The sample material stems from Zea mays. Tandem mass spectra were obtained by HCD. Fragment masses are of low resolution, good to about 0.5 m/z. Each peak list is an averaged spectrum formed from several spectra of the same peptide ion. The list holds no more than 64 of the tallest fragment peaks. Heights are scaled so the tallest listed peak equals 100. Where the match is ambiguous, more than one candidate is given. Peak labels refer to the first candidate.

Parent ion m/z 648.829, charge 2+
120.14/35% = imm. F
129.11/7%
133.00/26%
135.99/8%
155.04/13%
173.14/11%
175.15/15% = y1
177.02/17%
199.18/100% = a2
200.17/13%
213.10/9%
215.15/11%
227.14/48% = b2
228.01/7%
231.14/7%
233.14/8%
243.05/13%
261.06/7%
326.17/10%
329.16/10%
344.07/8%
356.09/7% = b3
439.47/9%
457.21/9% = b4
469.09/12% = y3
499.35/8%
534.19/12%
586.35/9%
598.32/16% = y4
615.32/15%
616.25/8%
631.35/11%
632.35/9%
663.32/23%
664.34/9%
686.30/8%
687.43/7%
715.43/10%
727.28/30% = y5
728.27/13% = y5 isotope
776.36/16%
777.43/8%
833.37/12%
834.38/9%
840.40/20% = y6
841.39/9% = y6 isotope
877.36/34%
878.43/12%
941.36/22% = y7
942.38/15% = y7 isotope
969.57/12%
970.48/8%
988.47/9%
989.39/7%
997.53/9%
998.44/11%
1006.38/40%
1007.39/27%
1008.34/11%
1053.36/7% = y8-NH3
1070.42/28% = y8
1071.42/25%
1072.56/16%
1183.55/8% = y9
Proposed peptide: LLETLEEFM[+15.9949]R
Chance of being right: 99%
Not ruled out: none found
Monoisotopic mass: 1295.6431 Da | Intensity explained: 40% | Cleavages seen: 8 of 9 | Order taken from the database: F8-M9